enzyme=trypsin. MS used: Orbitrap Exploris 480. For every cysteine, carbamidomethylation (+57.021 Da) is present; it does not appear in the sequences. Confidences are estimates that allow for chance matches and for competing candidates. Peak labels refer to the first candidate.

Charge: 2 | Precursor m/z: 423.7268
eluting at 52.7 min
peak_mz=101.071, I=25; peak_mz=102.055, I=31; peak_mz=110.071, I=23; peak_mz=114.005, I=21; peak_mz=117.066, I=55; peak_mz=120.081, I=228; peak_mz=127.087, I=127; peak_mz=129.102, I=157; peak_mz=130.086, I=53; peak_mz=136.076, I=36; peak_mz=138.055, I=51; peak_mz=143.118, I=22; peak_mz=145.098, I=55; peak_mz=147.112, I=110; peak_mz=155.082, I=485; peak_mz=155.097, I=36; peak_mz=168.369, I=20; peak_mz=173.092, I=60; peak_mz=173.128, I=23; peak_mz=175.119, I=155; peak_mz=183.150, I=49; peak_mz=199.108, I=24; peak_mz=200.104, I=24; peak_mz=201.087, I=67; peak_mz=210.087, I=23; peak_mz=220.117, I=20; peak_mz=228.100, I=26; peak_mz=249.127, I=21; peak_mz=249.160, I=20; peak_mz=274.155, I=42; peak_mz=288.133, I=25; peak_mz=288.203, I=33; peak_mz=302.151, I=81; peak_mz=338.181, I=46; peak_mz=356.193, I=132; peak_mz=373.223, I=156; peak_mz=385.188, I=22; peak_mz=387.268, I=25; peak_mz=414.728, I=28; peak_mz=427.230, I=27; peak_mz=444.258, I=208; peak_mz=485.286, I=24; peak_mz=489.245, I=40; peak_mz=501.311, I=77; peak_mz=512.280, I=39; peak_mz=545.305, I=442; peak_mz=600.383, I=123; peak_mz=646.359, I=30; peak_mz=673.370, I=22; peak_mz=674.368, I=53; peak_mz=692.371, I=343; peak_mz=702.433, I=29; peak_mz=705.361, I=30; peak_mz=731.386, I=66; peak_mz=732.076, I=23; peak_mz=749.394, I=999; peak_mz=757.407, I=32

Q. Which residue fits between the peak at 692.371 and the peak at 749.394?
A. A gap of 57.023 fits glycine (G), residue mass 57.021.

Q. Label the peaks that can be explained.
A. y1 +R at 175.119; y3 +PT at 373.223; y4 +A at 444.258; y5 +T at 545.305; y6 +F at 692.371; y7 +G at 749.394; b2 +PG at 155.082; b3 +F at 302.151; y3-NH3 at 356.193; y4-NH3 at 427.230; y6-H2O at 674.368; y6-NH3²⁺ at 338.181; y7-H2O at 731.386; b4-H2O at 385.188; a2 at 127.087; a3 at 274.155; internal TA-CO at 145.098; internal TA at 173.092; internal PT at 199.108; imm(F) at 120.081

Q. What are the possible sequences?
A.
#1 PGFTAPTR	almost certain, 99%

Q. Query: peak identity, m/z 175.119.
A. Assignment for m/z 175.119: y1, i.e. the last residue (R), charge 1+.